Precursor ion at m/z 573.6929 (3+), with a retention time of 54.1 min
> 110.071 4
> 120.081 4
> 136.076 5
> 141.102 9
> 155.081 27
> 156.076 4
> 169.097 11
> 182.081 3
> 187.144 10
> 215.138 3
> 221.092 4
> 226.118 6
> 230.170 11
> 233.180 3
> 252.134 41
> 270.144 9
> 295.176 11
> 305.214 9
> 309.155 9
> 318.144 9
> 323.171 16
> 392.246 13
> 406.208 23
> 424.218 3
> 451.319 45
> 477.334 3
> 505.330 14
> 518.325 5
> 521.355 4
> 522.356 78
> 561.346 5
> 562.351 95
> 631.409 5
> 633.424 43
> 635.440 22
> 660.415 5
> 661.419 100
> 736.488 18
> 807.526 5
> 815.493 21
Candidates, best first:
- (+304.21)-SLGVPGPATLAK(+304.21) (99%)
Calculated mass: 1718.0588 Da | Backbone bonds with an ion: 10 of 11 | Taxon: Homo sapiens | Neutral mass: 1718.057 Da | Order not shown by the fragments: P5-G6
Assignments:
> 110.071 4 [?]
> 120.081 4 [?]
> 136.076 5 [?]
> 141.102 9 [int(PA-CO)]
> 155.081 27 [int(PG)]
> 156.076 4 [?]
> 169.097 11 [int(PA)]
> 182.081 3 [?]
> 187.144 10 [int(TL-CO)]
> 215.138 3 [int(TL)]
> 221.092 4 [?]
> 226.118 6 [int(GPA)]
> 230.170 11 [?]
> 233.180 3 [?]
> 252.134 41 [int(PGP)]
> 270.144 9 [int(PAT)]
> 295.176 11 [?]
> 305.214 9 [whole tag]
> 309.155 9 [?]
> 318.144 9 [?]
> 323.171 16 [int(PGPA)]
> 392.246 13 [b1]
> 406.208 23 [?]
> 424.218 3 [int(PGPAT)]
> 451.319 45 [y1]
> 477.334 3 [a2]
> 505.330 14 [b2]
> 518.325 5 [?]
> 521.355 4 [?]
> 522.356 78 [y2]
> 561.346 5 [?]
> 562.351 95 [b3]
> 631.409 5 [?]
> 633.424 43 [a4]
> 635.440 22 [y3]
> 660.415 5 [?]
> 661.419 100 [b4]
> 736.488 18 [y4]
> 807.526 5 [y5]
> 815.493 21 [b6]

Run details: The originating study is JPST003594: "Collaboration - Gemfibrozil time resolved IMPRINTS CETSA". Sample source (organism): Homo sapiens. Recorded for this sample: strain: PC3; fraction: 17. Digested with trypsin. Note that the data were acquired on Q Exactive with HCD fragmentation.